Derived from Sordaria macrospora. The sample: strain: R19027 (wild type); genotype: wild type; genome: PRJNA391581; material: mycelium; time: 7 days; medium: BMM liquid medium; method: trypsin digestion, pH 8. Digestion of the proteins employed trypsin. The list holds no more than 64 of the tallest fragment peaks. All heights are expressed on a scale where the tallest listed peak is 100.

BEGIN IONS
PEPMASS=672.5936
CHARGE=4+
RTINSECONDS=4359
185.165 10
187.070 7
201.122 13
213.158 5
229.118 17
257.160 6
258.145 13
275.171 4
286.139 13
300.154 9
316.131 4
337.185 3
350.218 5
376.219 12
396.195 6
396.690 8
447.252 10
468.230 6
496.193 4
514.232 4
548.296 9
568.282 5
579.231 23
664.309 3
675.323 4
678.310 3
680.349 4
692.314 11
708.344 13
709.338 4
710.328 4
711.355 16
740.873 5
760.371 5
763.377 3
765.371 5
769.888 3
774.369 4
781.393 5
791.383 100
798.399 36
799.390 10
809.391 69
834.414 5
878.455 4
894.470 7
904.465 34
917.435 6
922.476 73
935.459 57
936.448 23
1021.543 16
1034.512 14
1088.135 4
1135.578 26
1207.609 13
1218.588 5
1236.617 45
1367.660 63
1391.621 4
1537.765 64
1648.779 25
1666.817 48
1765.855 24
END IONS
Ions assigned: 791.38 b7-H2O | 922.48 b8 | 809.39 b7 | 1537.77 y14 | 1367.66 y12 | 935.46 y8 | 1666.82 y15 | 1236.62 y11 | 798.40 y7 | 904.47 b8-H2O | 1135.58 y10 | 1648.78 y15-H2O | 1765.86 y16 | 229.12 int VE | 711.36 y6 | 1021.54 b9 | 1034.51 y9 | 1207.61 b11 | 286.14 int VEG | 201.12 int TV | 258.15 y2-NH3 | 708.34 b6 | 376.22 y3 | 447.25 y4 | 185.17 a2 | 548.30 y5 | 300.15 int EGL | 396.69 b7-NH3^2 | 187.07 int EG | 396.20 b7-H2O^2 | 468.23 y8^2 | 917.44 y8-H2O | 257.16 y2-H2O | 213.16 b2 | 781.39 a7 | 1218.59 y11-H2O | 568.28 y10^2 | 350.22 b3 | 760.37 y14-H2O^2 | 740.87 y13^2 | 275.17 y2 | 680.35 a6 | 675.32 y12-H2O^2 | 496.19 int HD[Dehydrated]NF
Suggested sequence: VIHD[Dehydrated]NFTIVEGLMTTVHSYTATQK
Assignment confidence: high
Next best: none found
Formula: C120H187N31O37S
Calculated monoisotopic mass: 2686.3425 Da
Protein: Glyceraldehyde-3-phosphate dehydrogenase (GPD, Q8WZN0)
Protein positions: 162-185
Taxon: Sordaria macrospora